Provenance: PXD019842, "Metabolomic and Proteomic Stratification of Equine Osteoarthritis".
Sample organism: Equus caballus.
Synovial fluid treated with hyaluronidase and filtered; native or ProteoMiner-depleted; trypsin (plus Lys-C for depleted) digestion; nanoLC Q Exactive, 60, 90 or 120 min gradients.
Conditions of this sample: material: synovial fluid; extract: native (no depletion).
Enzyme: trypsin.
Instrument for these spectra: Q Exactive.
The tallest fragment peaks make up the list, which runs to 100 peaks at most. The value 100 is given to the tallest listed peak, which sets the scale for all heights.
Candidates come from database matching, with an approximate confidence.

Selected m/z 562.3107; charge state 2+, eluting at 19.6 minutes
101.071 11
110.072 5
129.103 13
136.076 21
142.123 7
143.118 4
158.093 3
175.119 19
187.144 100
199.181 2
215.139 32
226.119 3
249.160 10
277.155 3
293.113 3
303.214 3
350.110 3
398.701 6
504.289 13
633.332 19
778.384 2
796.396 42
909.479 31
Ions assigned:
- immonium Y, 136.076
- y1-NH3, 158.093
- y1, 175.119
- a2, 187.144
- b2, 215.139
- int(IY-CO), 249.160
- int(IY), 277.155
- int(YE), 293.113
- y2, 303.214
- y6(2+), 398.701
- y4, 504.289
- y5, 633.332
- y6-H2O, 778.384
- y6, 796.396
- y7, 909.479
Possible identities:
* TLIYESNKR - high, 98%
Modifications: none
Elemental formula: C49H82N14O16
Bonds covered: 6 of 8
From protein: Immmunoglobulin lambda light chain variable region (IGL, A0A0A1E422)
Order taken from the database: T1-L2, S6-N7